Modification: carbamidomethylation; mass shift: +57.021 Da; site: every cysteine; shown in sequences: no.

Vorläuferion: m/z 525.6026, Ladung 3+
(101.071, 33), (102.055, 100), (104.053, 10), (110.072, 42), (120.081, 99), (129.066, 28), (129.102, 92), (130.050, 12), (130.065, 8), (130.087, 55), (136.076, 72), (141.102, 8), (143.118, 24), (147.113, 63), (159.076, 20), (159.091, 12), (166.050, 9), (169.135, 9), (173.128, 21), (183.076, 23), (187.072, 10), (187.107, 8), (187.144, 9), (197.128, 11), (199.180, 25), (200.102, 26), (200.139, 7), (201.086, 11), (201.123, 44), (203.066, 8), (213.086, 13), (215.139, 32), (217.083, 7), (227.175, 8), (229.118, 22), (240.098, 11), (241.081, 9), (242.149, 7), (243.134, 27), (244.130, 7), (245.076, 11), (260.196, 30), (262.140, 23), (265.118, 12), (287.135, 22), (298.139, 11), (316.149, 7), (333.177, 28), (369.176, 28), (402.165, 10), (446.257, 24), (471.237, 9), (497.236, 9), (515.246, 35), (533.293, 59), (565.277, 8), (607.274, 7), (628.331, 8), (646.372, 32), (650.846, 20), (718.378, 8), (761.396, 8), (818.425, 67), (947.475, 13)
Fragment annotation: 101.071 -> immonium Q | 102.055 -> immonium E | 129.102 -> y1-H2O | 130.087 -> y1-NH3 | 147.113 -> y1 | 201.123 -> a2 | 229.118 -> b2 | 244.130 -> y2-H2O | 262.140 -> y2 | 287.135 -> internal SAQ | 298.139 -> b3-H2O | 316.149 -> b3 | 333.177 -> y3 | 369.176 -> b4-H2O | 402.165 -> internal DSAQ | 446.257 -> y4 | 497.236 -> b5-H2O | 515.246 -> b5 | 533.293 -> y5 | 628.331 -> b6 | 646.372 -> y6 | 761.396 -> y7 | 818.425 -> y8 | 947.475 -> y9
Match: LDSAQLEGDLSLADK [almost certain, 99%]
PTMs: none; Elemental formula: C66H111N17O27; Monoisotopic mass: 1573.7835 Da; From protein: Protein AHNAK2 (AHNAK2, Q8IVF2); Protein positions: 3780-3794; Protein's organism: Homo sapiens

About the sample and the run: Source species: Homo sapiens. Sample conditions: material: colorectal tissue, microdissected cells (FFPE); clinical group: cancer. Digestion enzyme: trypsin. Fragmented using HCD.